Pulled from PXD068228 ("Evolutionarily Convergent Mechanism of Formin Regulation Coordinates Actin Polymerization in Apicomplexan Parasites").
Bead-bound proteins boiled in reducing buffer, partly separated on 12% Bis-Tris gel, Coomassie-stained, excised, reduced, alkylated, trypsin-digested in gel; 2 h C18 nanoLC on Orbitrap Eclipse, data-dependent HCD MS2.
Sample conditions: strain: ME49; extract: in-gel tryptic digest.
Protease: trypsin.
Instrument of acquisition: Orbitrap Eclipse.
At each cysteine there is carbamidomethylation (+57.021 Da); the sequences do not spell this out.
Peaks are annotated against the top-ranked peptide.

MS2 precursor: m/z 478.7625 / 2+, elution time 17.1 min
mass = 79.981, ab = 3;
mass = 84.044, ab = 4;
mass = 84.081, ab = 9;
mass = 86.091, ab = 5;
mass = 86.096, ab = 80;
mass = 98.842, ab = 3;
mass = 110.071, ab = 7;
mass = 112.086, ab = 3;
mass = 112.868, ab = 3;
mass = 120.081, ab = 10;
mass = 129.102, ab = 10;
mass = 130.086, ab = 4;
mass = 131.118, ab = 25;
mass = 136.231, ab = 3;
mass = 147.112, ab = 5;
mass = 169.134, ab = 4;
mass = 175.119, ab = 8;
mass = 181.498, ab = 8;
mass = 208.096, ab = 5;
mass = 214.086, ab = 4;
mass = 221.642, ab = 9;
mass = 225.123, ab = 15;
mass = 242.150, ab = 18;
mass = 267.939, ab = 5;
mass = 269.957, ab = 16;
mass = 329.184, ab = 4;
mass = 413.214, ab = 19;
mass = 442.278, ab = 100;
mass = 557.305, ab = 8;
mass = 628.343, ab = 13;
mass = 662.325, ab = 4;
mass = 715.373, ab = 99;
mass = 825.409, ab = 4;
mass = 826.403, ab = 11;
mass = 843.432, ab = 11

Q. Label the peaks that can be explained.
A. immonium Q-NH3 84.04 | immonium L/I 86.10 | immonium R-NH3 112.09 | y1 175.12 | y4++ 221.64 | b2-NH3 225.12 | b2 242.15 | b3 329.18 | y8-H2O++ 413.21 | y4 442.28 | y5 557.31 | y6 628.34 | y7 715.37 | y8-NH3 826.40 | y8 843.43

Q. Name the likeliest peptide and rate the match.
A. IQSADPVAR (near certain, 99%)

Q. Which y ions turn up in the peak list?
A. y1, y4, y5, y6, y7 and y8.

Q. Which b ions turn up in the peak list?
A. b2 and b3.